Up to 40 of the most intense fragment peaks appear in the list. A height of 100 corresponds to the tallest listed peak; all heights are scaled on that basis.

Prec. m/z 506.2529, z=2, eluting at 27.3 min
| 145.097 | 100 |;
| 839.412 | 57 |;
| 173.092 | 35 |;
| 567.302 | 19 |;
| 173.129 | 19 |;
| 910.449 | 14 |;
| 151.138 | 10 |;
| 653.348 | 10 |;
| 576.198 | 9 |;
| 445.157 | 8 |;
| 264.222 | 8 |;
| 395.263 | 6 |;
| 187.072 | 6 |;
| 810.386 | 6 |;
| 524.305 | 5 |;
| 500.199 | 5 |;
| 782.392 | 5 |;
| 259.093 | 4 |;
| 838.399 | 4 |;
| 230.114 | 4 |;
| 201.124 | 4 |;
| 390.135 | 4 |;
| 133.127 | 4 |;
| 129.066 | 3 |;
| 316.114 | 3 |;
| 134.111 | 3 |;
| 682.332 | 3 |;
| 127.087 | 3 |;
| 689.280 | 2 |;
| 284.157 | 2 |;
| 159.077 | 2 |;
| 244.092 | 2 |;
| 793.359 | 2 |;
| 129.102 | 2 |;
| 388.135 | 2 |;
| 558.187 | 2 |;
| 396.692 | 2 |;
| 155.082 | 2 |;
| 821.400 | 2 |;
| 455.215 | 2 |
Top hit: TAGEEEMIK[Label:2H(4)]
Match probability: 0.99
Could also be: -
Mods: a SILAC label on K9 | Molecular formula: C41H66[2H]4N10O17S | Monoisotopic mass: 1010.4892 Da | Mass error: +2.0 ppm | Explained intensity: 77% | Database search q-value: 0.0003 | Protein's organism: Homo sapiens | Order taken from the database: none
Ions assigned: 129.066 -> internal AG; 133.127 -> y1-H2O; 134.111 -> y1-NH3; 145.097 -> a2; 151.138 -> y1; 155.082 -> b2-H2O; 159.077 -> internal GE-CO; 173.092 -> b2; 187.072 -> internal GE; 230.114 -> b3; 259.093 -> internal EE; 264.222 -> y2; 316.114 -> internal GEE; 388.135 -> internal EEE; 390.135 -> internal EEM; 395.263 -> y3; 445.157 -> internal GEEE; 524.305 -> y4; 653.348 -> y5; 782.392 -> y6; 821.400 -> y7-H2O; 839.412 -> y7; 910.449 -> y8

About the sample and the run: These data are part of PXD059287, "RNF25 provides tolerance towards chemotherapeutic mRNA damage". organism=Homo sapiens. Experimental condition: strain: HAP1; material: cells; dose: 5 µM; time: 4 hours; extract: diGly (ubiquitin remnant) peptide enrichment. Proteins were digested with trypsin. The mass spectrometer used was Q Exactive Plus, with HCD as the fragmentation method.